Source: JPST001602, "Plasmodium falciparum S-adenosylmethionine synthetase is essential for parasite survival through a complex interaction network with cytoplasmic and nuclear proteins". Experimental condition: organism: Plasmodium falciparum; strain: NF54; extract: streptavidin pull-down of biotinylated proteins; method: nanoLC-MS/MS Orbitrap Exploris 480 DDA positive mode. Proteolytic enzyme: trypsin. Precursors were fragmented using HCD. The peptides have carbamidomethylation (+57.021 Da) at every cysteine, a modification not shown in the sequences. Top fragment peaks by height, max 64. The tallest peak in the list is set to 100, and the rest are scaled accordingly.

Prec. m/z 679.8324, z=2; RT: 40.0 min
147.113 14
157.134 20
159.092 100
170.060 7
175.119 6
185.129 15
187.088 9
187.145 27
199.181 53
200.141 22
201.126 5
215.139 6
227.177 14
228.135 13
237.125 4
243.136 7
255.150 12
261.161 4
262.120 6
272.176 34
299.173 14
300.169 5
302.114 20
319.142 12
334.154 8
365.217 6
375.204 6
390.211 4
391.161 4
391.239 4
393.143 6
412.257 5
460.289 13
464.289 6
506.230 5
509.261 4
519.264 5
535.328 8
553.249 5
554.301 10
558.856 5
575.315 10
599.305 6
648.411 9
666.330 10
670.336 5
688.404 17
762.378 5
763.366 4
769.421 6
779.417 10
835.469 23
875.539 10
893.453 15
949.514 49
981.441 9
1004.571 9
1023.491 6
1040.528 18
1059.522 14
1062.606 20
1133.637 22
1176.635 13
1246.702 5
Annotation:
m/z 319.142: y2
m/z 390.211: b3
m/z 519.264: b4
m/z 666.330: b5
m/z 779.417: b6
m/z 893.453: b7
m/z 1040.528: b8
m/z 302.114: y2-NH3
m/z 762.378: b6-NH3
m/z 1023.491: b8-NH3
m/z 375.204: int FIN
m/z 391.161: int NFE
m/z 159.092: imm W
Putative peptide: KNFEFINFWN
ID confidence: 0.99
Could also be: none in contention
Mods: none | Molecular formula: C67H87N15O16 | Monoisotopic mass: 1357.6455 Da | Precursor mass error: +3.5 ppm | Backbone bonds with an ion: 6 of 9 | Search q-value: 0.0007 | Measured neutral mass: 1357.650 Da | Residues the ladder does not order: K1-F3, W9-N10
Likely also present: IIEENIIAVFAK/2 at m/z 680.40, with y1 147.113, b2 227.177, y4 464.289, y5 535.328, b5 599.305, y6 648.411, y8 875.539, y10 1133.637